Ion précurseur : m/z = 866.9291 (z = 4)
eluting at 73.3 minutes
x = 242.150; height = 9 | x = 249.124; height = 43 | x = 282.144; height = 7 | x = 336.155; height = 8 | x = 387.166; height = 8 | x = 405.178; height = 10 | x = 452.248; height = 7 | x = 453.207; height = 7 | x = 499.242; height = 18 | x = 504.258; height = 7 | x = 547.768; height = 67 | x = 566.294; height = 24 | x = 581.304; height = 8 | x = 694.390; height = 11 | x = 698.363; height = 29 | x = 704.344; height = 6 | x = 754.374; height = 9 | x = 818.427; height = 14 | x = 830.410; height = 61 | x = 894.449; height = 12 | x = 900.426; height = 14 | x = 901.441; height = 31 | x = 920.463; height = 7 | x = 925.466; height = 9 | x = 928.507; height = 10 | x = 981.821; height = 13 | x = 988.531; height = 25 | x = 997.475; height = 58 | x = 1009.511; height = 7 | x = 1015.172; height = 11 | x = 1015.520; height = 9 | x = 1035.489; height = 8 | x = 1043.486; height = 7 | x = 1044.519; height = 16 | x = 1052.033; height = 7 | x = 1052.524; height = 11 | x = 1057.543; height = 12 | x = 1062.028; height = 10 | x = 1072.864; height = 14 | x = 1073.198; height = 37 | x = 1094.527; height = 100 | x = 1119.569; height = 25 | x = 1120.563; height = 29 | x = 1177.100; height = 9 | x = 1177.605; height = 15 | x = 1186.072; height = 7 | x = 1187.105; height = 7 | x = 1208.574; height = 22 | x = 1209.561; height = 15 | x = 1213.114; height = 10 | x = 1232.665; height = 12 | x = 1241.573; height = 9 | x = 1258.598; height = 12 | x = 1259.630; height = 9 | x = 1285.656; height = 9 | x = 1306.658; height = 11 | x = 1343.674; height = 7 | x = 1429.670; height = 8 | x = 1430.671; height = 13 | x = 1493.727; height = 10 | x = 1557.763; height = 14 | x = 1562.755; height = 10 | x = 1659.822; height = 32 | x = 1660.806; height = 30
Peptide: TFSSVGEFWALHDSIKPPSGLNPPSDYNVFR - probable, 90%
Modifications: none
Calculated monoisotopic mass: 3463.6837 Da
Backbone bonds with an ion: 13 of 30
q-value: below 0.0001
Precursor neutral mass: 3463.687 Da
Order not fixed by the main ion series: T1-F2, S4-V5, G6-A10, D13-K16, P18-L21, S25-D26, Y27-R31
Interpreted peaks: 249.12 = b2, 282.14 = internal PPS, 336.16 = b3, 405.18 = b4-H2O, 452.25 = internal PPSGL, 453.21 = internal LHDS, 499.24 = y8(2+), 547.77 = y9(2+), 566.29 = internal PPSGLN, 698.36 = y5, 830.41 = y15(2+), 900.43 = y7, 981.82 = y26(3+), 997.48 = y8, 1052.03 = y19(2+), 1072.86 = y29(3+), 1073.20 = y29(3+) 13C, 1094.53 = y9, 1120.56 = y20(2+), 1177.10 = y21(2+), 1177.61 = y21(2+) 13C, 1208.57 = y10, 1562.76 = y14, 1659.82 = y15

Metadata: Digest: trypsin. Tandem mass spectra were obtained by HCD.